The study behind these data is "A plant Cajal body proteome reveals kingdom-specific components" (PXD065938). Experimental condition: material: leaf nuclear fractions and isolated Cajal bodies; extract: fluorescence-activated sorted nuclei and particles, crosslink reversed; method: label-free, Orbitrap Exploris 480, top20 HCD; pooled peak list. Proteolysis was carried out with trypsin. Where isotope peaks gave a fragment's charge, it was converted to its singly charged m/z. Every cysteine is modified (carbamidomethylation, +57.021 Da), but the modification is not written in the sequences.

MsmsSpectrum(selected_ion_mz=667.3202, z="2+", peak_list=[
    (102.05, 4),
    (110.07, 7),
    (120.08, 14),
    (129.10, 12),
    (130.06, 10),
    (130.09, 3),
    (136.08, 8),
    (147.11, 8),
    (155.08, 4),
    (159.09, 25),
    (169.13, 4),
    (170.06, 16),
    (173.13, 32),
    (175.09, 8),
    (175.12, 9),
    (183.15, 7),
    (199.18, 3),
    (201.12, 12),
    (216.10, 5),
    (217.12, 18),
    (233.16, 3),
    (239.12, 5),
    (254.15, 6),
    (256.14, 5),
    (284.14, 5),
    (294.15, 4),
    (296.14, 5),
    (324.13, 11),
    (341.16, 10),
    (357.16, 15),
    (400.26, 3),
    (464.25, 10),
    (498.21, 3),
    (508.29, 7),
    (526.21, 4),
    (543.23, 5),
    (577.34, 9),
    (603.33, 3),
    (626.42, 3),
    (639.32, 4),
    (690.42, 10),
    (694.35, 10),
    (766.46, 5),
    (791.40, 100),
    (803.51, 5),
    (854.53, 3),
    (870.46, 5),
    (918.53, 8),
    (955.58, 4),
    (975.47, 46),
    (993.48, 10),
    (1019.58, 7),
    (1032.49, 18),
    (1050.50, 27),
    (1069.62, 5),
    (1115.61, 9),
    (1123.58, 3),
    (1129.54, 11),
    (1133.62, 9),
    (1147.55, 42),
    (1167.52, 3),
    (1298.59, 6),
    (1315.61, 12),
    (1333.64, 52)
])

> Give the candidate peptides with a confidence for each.
* WPGW[Oxidation]PGESVFR: 90%

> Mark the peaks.
175.12 (y1), 508.29 (y4), 694.35 (y6), 791.40 (y7), 993.48 (y8), 1050.50 (y9), 1147.55 (y10), 284.14 (b2), 341.16 (b3), 543.23 (b4), 975.47 (y8-H2O), 1032.49 (y9-H2O), 1129.54 (y10-H2O), 256.14 (a2), 1333.64 (precursor), 155.08 (PG internal), 357.16 (PGW[Oxidation] internal), 102.05 (Imm-E), 120.08 (Imm-F), 159.09 (Imm-W)

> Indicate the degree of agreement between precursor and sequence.
m/z calculated: 667.3198. Resulting error: +0.5 ppm.